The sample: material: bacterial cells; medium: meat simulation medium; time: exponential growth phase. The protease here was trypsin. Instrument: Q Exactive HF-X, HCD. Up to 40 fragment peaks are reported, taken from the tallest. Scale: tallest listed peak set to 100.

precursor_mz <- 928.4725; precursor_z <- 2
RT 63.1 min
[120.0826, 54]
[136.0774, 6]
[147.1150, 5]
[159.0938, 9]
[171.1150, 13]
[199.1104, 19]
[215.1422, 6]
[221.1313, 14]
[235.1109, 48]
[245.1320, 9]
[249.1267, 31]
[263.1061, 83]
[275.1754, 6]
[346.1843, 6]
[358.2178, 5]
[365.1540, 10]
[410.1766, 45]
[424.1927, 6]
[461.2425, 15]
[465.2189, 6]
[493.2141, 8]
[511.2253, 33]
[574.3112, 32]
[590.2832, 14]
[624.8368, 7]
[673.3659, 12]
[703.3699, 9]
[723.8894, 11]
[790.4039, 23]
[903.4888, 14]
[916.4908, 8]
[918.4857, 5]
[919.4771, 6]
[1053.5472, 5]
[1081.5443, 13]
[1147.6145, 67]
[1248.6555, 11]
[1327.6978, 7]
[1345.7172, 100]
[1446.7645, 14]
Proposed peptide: DFFTPTPFLSLEGEQK
ID confidence: high
Mods: none | Molecular formula: C87H126N18O27 | Calculated monoisotopic mass: 1854.9040 Da | Precursor error: +14.3 ppm | Intensity explained: 89% | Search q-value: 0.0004 | From protein: Rqc2 homolog RqcH (rqcH, A0A2R8A0A1) | Position in protein: 250-265 | Organism: Carnobacterium divergens | Precursor neutral mass: 1854.930 Da
What each peak is: 120.0826 = Imm-F, 147.1150 = y1, 171.1150 = int(TP-28), 199.1104 = int(TP), 221.1313 = int(FT-28), 235.1109 = a2, 245.1320 = int(PF), 249.1267 = int(FT), 263.1061 = b2, 275.1754 = y2, 358.2178 = int(PFL), 410.1766 = b3, 461.2425 = y4, 493.2141 = b4-18, 511.2253 = b4, 574.3112 = y10^2+, 590.2832 = y5, 624.8368 = y11^2+, 673.3659 = y12^2+, 703.3699 = y6, 723.8894 = y13^2+, 790.4039 = y7, 903.4888 = y8, 1147.6145 = y10, 1248.6555 = y11, 1327.6978 = y12-18, 1345.7172 = y12, 1446.7645 = y13